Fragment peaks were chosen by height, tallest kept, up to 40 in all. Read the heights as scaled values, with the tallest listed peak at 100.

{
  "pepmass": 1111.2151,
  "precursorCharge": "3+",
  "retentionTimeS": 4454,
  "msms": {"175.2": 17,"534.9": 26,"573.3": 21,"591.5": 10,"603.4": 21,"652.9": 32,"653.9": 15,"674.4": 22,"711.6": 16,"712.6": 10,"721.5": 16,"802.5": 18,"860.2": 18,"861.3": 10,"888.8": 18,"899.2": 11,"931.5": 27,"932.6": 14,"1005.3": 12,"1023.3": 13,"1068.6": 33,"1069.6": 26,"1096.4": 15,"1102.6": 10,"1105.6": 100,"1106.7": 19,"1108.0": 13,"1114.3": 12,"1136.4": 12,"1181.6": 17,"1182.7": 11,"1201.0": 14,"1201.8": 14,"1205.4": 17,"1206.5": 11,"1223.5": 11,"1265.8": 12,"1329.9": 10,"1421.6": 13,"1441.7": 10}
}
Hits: {"RMPC[Carbamidomethyl]AEDYLSVVLN[Deamidated]QLC[Carbamidomethyl]VLHEKTPVSDR at M+1": "65%", "RMPC[Carbamidomethyl]AEDYLSVVLNQ[Deamidated]LC[Carbamidomethyl]VLHEKTPVSDR at M+1": "25%"}
Protein: Albumin (ALB, P02768)
Location: 469-496
Neutral mass: 3330.623 Da (M+1 peak)
Peaks accounted for, assuming the first: y1 = 175.2, y9++ = 534.9, y5 = 573.3, y10++ = 591.5, b11-H2O++ = 652.9, y6 = 674.4, b12++ = 711.6, y7 = 802.5, b7 = 860.2, b7 isotope = 861.3, y15++ = 899.2, y8 = 931.5, y8 isotope = 932.6, y17++ or b8-H2O = 1005.3, b8 = 1023.3, y9 = 1068.6, y9 isotope = 1069.6, b9 = 1136.4, y10 = 1181.6, y10 isotope = 1182.7, b20++ = 1201.0, b10-H2O = 1205.4, b10-H2O isotope = 1206.5, b10 = 1223.5, b12 = 1421.6

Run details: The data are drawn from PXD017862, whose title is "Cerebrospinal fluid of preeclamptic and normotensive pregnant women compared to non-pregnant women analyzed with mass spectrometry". Organism: Homo sapiens. Sample details: material: cerebrospinal fluid. The protein sample was treated with trypsin for digestion. MS/MS on Orbitrap Fusion Lumos, fragmentation by HCD. Low-resolution MS/MS; allow 0.5 m/z on fragment masses.